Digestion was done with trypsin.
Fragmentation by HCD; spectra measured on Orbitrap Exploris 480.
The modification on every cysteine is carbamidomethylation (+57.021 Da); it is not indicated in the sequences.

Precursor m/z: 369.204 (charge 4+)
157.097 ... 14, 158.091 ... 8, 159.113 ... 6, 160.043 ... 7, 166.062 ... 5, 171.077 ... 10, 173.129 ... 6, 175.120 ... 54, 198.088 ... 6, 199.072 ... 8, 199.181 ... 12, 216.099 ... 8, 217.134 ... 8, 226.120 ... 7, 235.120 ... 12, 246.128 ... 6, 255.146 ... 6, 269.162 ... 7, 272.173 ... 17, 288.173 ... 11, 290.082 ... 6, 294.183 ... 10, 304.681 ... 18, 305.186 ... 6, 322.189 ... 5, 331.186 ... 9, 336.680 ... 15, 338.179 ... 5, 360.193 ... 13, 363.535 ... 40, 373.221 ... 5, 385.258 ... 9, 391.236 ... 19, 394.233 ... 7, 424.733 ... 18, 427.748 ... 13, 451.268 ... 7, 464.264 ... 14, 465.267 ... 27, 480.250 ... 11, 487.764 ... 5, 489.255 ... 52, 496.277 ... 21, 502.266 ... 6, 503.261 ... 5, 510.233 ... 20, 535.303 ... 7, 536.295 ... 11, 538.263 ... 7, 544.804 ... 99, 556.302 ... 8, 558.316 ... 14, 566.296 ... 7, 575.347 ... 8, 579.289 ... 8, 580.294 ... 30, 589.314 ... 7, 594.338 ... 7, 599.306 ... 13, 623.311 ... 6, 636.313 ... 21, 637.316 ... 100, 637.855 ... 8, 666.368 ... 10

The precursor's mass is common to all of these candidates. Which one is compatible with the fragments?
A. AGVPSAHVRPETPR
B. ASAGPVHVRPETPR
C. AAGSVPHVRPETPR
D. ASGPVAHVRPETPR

Candidate C, AAGSVPHVRPETPR. Matched b and y fragment ions: 9 for A, 10 for B, 13 for C and 10 for D.

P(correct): 0.99
Fragment assignments:
544.80: y9++
175.12: y1
363.54: y9+++
496.28: y8++
272.17: y2
427.75: y7++
360.19: b8++
536.30: y9-NH3++
666.37: y12++
331.19: y8+++
637.86: y11++
158.09: y1-NH3
216.10: internal AGS
594.34: y10++
502.27: y4
255.15: y2-NH3
198.09: internal AGS-H2O
373.22: y3
487.76: y8-NH3++